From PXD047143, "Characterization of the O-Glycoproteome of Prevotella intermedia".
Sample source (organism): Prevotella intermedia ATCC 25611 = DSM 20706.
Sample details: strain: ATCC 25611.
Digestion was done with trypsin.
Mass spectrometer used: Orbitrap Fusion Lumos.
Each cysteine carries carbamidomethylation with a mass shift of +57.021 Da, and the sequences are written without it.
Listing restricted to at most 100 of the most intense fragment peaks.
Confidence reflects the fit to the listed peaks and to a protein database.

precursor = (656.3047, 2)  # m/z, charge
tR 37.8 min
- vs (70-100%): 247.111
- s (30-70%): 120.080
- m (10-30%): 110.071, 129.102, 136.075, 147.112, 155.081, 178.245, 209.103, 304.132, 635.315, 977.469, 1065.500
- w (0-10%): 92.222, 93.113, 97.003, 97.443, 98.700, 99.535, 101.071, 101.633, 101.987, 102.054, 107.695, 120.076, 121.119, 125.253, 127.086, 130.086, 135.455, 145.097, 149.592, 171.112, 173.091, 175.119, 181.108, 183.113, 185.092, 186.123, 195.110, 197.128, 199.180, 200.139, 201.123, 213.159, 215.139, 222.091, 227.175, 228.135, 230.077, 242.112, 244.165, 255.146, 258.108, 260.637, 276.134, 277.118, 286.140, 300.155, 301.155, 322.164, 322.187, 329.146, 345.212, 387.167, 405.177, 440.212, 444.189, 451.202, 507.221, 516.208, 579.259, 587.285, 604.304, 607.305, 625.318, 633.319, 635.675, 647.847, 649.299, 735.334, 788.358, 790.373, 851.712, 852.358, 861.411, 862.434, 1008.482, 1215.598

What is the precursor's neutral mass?
Result 1310.595 Da; calc: (m/z − 1.00728) × 2.

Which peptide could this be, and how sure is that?
1. AKEQFEQFGPM [0.99]

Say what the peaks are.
{"101.071": "Q immonium", "102.054": "E immonium", "120.080": "F immonium", "183.113": "b2-NH3", "200.139": "b2", "247.111": "y2", "304.132": "y3", "387.167": "int EQF-H2O", "405.177": "int EQF", "440.212": "b4-NH3", "451.202": "y4", "579.259": "y5", "587.285": "b5-NH3", "604.304": "b5", "861.411": "b7", "1008.482": "b8", "1065.500": "b9"}